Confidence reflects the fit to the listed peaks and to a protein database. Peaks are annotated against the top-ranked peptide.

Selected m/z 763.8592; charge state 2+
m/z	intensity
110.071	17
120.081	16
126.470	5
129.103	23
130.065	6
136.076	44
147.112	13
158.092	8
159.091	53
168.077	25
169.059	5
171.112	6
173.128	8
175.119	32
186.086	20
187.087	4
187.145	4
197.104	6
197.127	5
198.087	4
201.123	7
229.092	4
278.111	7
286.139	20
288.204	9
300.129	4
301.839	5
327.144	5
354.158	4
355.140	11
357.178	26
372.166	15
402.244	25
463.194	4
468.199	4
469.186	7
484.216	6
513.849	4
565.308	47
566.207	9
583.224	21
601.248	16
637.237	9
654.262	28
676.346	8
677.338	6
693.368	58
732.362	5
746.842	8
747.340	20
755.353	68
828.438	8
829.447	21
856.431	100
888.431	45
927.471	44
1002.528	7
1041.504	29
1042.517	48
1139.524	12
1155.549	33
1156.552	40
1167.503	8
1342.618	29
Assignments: 175.119 y1 +R | 288.204 y2 +L | 402.244 y3 +N | 565.308 y4 +Y | 693.368 y5 +Q | 856.431 y6 +Y | 927.471 y7 +A | 1041.504 y8 +N | 1155.549 y9 +N | 186.086 b2 +QG | 372.166 b3 +W | 676.346 y5-NH3 | 168.077 b2-H2O | 169.059 b2-NH3 | 354.158 b3-H2O | 355.140 b3-NH3 | 468.199 b4-H2O | 469.186 b4-NH3 | 583.224 b5-NH3 | 654.262 b6-NH3 | 158.092 a2 | 755.353 precursor-NH3++ | 229.092 internal NN | 278.111 internal YN | 300.129 internal NNA | 463.194 internal NNAY | 136.076 Y immonium | 159.091 W immonium | 1156.552 y9 iso1
Best match: QGWNNAYQYNLR (prob. 99%)
Error: -1.6 ppm | Intensity explained: 63% | Bonds covered: 10 of 11 | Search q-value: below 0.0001 | Protein match: HMG box domain-containing protein (SMACR_02857, A0A8S8ZTQ2) | Protein's organism: Sordaria macrospora

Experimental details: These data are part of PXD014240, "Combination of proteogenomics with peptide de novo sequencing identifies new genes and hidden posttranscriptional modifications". The analysed material came from Sordaria macrospora. Recorded for this sample: strain: R19027 (wild type); genotype: wild type; genome: PRJNA391581; material: mycelium; time: 7 days; medium: BMM liquid medium; method: trypsin digestion, pH 8. Proteins were subjected to digestion with trypsin.